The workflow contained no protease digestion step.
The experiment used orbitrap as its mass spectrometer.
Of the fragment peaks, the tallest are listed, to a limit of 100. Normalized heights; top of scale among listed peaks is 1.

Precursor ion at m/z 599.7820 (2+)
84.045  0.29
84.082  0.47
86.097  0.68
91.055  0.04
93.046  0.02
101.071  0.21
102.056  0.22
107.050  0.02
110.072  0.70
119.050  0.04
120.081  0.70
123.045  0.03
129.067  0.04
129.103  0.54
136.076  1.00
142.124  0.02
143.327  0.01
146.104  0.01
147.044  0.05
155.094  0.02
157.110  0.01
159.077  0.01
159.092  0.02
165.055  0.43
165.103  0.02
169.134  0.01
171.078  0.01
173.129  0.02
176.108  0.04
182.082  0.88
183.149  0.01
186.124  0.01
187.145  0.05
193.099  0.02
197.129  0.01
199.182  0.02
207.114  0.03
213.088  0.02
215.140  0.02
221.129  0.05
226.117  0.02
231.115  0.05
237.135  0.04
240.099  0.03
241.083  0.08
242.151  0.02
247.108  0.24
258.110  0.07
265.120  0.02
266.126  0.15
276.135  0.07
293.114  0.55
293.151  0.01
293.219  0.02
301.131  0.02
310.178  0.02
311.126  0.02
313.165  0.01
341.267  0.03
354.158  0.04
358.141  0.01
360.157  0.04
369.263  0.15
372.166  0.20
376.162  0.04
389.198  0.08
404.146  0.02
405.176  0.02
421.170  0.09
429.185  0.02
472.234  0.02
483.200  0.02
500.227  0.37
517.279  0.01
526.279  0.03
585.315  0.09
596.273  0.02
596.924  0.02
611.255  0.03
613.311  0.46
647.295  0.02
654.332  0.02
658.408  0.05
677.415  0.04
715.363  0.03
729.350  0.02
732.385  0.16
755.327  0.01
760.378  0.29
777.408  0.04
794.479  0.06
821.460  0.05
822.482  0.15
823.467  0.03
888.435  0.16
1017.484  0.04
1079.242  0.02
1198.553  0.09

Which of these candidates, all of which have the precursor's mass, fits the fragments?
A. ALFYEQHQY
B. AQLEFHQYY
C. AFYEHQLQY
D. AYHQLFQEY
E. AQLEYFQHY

Option D.

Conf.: near certain, 99%
Peak annotations:
imm E-H2O	84.045
imm L/I	86.097
imm Q	101.071
imm E	102.056
imm H	110.072
imm F	120.081
imm Y	136.076
y1	182.082
a2	207.114
QE-H2O internal	240.099
QL internal	242.151
QE internal	258.110
HQ internal	266.126
FQ internal	276.135
y2-H2O	293.114
YH internal	301.131
y2	311.126
b3-H2O	354.158
b3	372.166
FQE internal	405.176
y3-H2O	421.170
a4	472.234
b4-NH3	483.200
b4	500.227
QLFQ internal	517.279
HQLF internal	526.279
a5	585.315
b5	613.311
a6	732.385
b6	760.378
b7	888.435
b8	1017.484
p	1198.553